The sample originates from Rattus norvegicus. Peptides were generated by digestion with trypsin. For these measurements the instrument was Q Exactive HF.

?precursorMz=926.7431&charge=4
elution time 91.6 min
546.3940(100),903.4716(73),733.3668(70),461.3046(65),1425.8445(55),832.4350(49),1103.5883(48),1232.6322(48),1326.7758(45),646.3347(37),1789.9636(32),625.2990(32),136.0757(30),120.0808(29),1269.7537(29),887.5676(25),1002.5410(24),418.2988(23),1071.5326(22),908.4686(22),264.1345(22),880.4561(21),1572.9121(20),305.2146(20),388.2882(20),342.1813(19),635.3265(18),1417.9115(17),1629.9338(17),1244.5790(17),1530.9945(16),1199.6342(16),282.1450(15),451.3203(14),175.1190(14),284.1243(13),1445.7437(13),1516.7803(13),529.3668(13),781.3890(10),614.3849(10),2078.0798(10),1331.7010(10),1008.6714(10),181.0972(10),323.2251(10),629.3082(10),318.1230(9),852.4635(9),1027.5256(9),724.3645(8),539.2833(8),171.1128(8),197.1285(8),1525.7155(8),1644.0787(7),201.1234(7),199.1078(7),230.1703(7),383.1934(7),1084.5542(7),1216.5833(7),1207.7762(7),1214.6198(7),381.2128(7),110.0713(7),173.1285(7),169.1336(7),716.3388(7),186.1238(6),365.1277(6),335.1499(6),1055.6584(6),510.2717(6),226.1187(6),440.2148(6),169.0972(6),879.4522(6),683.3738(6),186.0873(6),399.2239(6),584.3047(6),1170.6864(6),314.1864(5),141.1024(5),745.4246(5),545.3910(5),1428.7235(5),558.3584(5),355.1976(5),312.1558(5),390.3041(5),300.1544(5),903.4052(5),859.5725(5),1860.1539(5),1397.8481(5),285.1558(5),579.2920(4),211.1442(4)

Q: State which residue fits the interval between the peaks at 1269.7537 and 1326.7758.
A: Gap 57.0221: glycine (G), residue mass 57.0215.

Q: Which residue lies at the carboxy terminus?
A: Arginine, written R.

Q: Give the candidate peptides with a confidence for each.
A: {"LK[+304.2071]PPFPADVGVFGC[+57.0215]PTTVANVETVAVSPTIC[+57.0215]R": "99%"}

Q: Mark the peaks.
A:
m/z 546.3940: b2
m/z 903.4716: y8
m/z 733.3668: y6
m/z 1425.8445: b11
m/z 832.4350: y7
m/z 1103.5883: y10
m/z 1232.6322: y11
m/z 1326.7758: b10
m/z 646.3347: y5
m/z 1789.9636: b14
m/z 625.2990: int PPFPAD
m/z 120.0808: Imm-F
m/z 1269.7537: b9
m/z 887.5676: b5
m/z 1002.5410: y9
m/z 1572.9121: b12
m/z 305.2146: whole tag
m/z 342.1813: int PPF
m/z 1629.9338: b13
m/z 282.1450: int PTT-H2O
m/z 175.1190: y1
m/z 284.1243: int PAD
m/z 1445.7437: y13
m/z 1516.7803: y14
m/z 529.3668: b2-NH3
m/z 1331.7010: y12
m/z 181.0972: int PT-H2O
m/z 629.3082: y5-NH3
m/z 318.1230: y2-NH3
m/z 539.2833: int PADVGV
m/z 171.1128: int VA
m/z 201.1234: int TV
m/z 199.1078: int PT
m/z 383.1934: int PADV
m/z 1214.6198: y11-H2O
m/z 173.1285: int TV-CO
m/z 716.3388: y6-NH3
m/z 365.1277: int FGC[+57.0215]
m/z 335.1499: y2
m/z 1055.6584: b7
m/z 510.2717: int PPFPA
m/z 440.2148: int PADVG
m/z 169.0972: int PA
m/z 186.0873: int AN
m/z 399.2239: int PTTV
m/z 584.3047: int PTTVAN
m/z 1170.6864: b8
m/z 141.1024: int PA-CO
m/z 1428.7235: y13-NH3
m/z 355.1976: int AVSP
m/z 300.1544: int PTT
m/z 859.5725: a5
m/z 1397.8481: a11
m/z 285.1558: int VAN

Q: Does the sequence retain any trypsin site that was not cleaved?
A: There are none.